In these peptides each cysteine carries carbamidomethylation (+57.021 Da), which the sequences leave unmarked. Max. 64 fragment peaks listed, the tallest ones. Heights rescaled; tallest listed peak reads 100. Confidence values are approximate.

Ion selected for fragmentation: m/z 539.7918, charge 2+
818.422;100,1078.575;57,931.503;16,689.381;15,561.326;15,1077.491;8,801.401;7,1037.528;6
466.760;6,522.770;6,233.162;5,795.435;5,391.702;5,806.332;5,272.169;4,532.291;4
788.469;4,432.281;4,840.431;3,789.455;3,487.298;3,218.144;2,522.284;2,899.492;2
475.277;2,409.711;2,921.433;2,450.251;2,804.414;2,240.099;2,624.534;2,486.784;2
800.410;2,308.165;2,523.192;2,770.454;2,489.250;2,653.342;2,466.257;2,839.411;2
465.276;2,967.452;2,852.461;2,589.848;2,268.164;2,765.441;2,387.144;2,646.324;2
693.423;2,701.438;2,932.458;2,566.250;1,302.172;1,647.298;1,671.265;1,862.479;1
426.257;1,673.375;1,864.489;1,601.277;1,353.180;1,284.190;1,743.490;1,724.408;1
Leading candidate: FIEQEK[+86.0368]AK
P(correct): 80%
Competing matches: FIEQEKAK[+86.0368], 10%
Positional isomers that this scan does not fully resolve.
Neutral mass: 1077.569 Da
Matched peaks, taking the likeliest candidate:
- a2, 233.16
- y6(2+), 409.71
- y3, 432.28
- y7(2+), 466.26
- y4, 561.33
- internal-EQEK[+86.0368], 601.28
- b5, 647.30
- y5, 689.38
- y6-H2O, 800.41
- y6-NH3, 801.40
- y6, 818.42
- y7, 931.50
- b7, 932.46
- p, 1078.58

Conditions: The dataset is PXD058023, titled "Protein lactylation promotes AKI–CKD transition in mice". The origin of the sample is Mus musculus. Sample details: material: kidney. Enzymatic digestion was performed using trypsin. Note that the instrument was timsTOF Pro. Fragments with a clear isotope pattern were recalculated as singly charged ions.